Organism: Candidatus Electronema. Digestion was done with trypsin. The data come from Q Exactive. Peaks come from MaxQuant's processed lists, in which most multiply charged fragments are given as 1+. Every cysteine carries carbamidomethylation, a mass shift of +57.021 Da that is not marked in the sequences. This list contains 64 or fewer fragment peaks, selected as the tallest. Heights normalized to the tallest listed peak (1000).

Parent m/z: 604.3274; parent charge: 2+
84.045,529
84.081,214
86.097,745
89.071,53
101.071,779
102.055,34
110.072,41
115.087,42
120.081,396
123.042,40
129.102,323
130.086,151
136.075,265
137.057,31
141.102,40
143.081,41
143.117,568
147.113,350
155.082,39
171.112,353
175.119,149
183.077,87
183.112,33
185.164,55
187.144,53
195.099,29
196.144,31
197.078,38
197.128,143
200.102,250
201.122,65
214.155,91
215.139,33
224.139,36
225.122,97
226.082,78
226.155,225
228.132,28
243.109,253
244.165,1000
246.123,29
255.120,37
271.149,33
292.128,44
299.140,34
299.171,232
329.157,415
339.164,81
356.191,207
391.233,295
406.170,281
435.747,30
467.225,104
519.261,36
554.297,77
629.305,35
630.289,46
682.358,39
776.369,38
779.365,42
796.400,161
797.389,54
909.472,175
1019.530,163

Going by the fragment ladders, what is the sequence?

Precursor m/z 604.3274 at 2+ works out to 1206.640 Da neutral mass.

In the y series, reading runs from the C-terminus and begins at water plus a proton (19.018):
y1 147.113: +128.095 = K
y2 244.165: +97.052 = P
y3 391.233: +147.068 = F
y4 554.297: +163.064 = Y
y5 682.358: +128.061 = Q
y6 796.400: +114.042 = N
The last y ion falls 411.25 short of MH+, which corresponds to an unassigned stretch

Stepping through the b ions from the N-terminus, beginning from a proton (1.007):
b2 171.112: +170.105 = a mass that would fit A + V, or G + L/I
b3 299.171: +128.059 = Q

Between the cleavages of b 299.171 and y 796.400, by the precursor mass: 113.08 = L/I

That gives <gap 170.105>QLNQYFPK; these steps do not settle the rest. L stands for leucine or isoleucine, which have the same mass.

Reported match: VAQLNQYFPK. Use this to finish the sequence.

Gap 170.105 -> VA (170.106)
The peptide's calculated mass is 1206.640 Da.

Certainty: very strong
Fragment annotation:
84.045  Q-NH3 immonium
84.081  K-NH3 immonium
86.097  L/I immonium
101.071  Q immonium
120.081  F immonium
129.102  y1-H2O+
130.086  y1-NH3+
136.075  Y immonium
143.117  a2+
147.113  y1+
171.112  b2+
200.102  int(AQ)
226.155  y2-H2O+
243.109  int(NQ)
244.165  y2+
292.128  int(QY)
299.171  b3+
356.191  int(QLN)
391.233  y3+
406.170  int(NQY)
554.297  y4+
682.358  y5+
779.365  y6-NH3+
796.400  y6+